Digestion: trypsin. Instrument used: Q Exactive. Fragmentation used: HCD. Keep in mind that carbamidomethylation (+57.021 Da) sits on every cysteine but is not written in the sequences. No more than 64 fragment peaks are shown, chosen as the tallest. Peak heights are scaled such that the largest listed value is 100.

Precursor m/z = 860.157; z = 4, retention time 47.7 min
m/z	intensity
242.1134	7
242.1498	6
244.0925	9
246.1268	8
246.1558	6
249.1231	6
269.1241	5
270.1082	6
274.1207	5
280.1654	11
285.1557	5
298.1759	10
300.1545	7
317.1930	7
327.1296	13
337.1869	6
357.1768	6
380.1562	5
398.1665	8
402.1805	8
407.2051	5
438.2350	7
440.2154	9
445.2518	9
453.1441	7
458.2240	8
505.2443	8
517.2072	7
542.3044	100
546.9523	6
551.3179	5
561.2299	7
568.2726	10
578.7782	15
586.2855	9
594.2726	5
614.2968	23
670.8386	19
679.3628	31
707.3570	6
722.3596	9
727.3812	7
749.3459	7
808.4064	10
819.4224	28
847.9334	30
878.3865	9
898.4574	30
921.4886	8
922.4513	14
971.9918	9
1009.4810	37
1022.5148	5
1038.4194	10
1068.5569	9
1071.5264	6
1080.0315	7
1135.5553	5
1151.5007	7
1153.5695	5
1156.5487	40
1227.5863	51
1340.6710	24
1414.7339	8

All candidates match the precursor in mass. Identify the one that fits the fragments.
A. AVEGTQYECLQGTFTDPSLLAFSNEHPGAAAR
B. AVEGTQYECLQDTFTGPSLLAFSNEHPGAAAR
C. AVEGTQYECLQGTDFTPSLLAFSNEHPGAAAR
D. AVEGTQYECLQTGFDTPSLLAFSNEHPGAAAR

B, sequence AVEGTQYECLQDTFTGPSLLAFSNEHPGAAAR. b and y ion matches: 26 for A, 30 for B, 26 for C and 26 for D.

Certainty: 99%
Matched peaks:
542.3044 y6
1227.5863 y12
1156.5487 y11
1009.4810 y10
679.3628 y7
847.9334 y17^2
898.4574 y18^2
819.4224 y16^2
1340.6710 y13
614.2968 y12^2
670.8386 y13^2
578.7782 y11^2
922.4513 y9
280.1654 PSL-18 internal
568.2726 b6-18
298.1759 PSL internal
1038.4194 b9
808.4064 y8
586.2855 b6
244.0925 QD internal
878.3865 b8
971.9918 y19^2
440.2154 b5-18
445.2518 y5
458.2240 b5
402.1805 CLQ internal
505.2443 y10^2
246.1268 CL-28 internal
749.3459 b7
453.1441 YEC internal
1151.5007 b10
1080.0315 y21^2
300.1545 b3
517.2072 CLQD internal
242.1134 GPS internal
727.3812 y14^2
317.1930 y3
249.1231 TF internal
357.1768 b4
246.1558 y2
242.1498 LQ internal
1135.5553 y22-17^2
274.1207 CL internal
1022.5148 y20^2